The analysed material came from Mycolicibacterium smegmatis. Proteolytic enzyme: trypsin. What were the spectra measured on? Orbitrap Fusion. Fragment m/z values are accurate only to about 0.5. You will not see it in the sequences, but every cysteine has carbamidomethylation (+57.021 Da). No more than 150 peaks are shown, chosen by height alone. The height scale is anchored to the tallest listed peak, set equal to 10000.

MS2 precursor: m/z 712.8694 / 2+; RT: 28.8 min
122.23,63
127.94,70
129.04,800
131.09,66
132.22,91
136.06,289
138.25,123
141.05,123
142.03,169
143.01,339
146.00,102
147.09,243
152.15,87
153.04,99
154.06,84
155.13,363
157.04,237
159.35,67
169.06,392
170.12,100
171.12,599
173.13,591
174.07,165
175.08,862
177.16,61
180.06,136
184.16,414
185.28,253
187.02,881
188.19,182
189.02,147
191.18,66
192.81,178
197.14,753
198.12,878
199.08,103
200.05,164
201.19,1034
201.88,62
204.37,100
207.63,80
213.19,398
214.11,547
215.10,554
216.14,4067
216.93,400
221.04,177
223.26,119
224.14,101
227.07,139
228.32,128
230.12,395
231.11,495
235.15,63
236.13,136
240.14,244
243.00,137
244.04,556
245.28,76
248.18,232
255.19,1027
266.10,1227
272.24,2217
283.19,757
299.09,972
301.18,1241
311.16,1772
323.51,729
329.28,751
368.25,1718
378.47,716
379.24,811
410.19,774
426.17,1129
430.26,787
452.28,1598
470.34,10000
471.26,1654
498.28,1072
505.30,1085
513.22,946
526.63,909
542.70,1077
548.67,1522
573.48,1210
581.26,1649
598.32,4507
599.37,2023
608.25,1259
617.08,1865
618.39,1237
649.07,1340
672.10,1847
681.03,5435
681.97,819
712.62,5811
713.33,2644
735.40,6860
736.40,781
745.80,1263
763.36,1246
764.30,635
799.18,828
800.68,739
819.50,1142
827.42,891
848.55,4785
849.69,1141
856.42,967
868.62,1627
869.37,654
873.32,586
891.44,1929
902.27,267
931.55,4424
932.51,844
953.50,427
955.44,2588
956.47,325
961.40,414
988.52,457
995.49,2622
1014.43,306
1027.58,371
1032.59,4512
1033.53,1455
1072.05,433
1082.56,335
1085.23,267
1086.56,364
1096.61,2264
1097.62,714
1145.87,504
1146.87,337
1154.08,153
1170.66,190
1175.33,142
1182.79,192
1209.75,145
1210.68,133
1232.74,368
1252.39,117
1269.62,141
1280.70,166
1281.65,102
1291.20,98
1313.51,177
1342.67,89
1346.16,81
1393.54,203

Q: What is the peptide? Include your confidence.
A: {"GASLTM[Oxidation]LHQPTPR": 0.99}

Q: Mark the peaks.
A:
* 129.04 = b2
* 175.08 = y1
* 198.12 = b3-H2O
* 216.14 = b3
* 255.19 = y2-NH3
* 272.24 = y2
* 301.18 = a4
* 311.16 = b4-H2O
* 329.28 = b4
* 368.25 = y6++
* 430.26 = b5
* 452.28 = y4-H2O
* 470.34 = y4
* 471.26 = y4 isotope
* 498.28 = y8++
* 581.26 = y5-NH3
* 598.32 = y5
* 599.37 = y5 isotope
* 649.07 = y11++
* 735.40 = y6
* 736.40 = y6 isotope
* 827.42 = b8
* 848.55 = y7
* 849.69 = y7 isotope
* 955.44 = b9
* 956.47 = b9 isotope
* 995.49 = y8
* 1096.61 = y9
* 1097.62 = y9 isotope
* 1232.74 = b12-H2O